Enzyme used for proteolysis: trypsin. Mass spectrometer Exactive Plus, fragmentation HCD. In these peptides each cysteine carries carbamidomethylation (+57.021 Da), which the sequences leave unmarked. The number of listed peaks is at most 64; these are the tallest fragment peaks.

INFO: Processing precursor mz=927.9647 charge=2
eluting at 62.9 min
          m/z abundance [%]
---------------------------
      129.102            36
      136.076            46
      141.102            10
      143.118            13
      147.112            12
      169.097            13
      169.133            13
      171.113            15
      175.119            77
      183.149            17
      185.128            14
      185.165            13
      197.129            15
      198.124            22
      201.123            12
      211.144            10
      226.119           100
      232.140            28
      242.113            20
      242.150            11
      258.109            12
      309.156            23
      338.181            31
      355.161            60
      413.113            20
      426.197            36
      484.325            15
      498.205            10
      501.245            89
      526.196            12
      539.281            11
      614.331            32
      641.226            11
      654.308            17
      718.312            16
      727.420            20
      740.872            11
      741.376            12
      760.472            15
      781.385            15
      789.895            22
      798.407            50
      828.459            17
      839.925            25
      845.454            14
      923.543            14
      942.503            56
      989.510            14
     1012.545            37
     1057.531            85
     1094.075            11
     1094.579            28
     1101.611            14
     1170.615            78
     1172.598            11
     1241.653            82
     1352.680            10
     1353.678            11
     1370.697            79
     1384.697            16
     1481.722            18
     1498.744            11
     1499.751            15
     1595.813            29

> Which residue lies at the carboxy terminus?
R, that is, arginine.

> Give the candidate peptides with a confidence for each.
ASTPQEALDNTLIYYR
Posterior probability: 99%

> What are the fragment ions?
226.119: int(PQ)
501.245: y3
1057.531: y8
1241.653: y10
1370.697: y11
1170.615: y9
175.119: y1
355.161: int(PQE)
942.503: y7
798.407: b8
136.076: Imm-Y
426.197: int(PQEA)
614.331: y4
338.181: y2
1595.813: y13
839.925: y14-H2O++
789.895: y13-NH3++
198.124: int(PQ-CO)
727.420: y5
242.113: b3-H2O
1481.722: y12-NH3
654.308: int(PQEALD)
828.459: y6
1499.751: b14-H2O
185.128: int(AL)
741.376: y12-NH3++
258.109: int(QE)
1353.678: y11-NH3
539.281: int(PQEAL)
1498.744: y12
740.872: y12-H2O++
1352.680: y11-H2O

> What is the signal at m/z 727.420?
What appears at m/z 727.420 is y5, namely the last 5 residues (LIYYR), charge 1+.

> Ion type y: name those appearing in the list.
y1, y2, y3, y4, y5, y6, y7, y8, y9, y10, y11, y12 and y13.

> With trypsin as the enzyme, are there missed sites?
The peptide contains none.

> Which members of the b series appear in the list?
b8.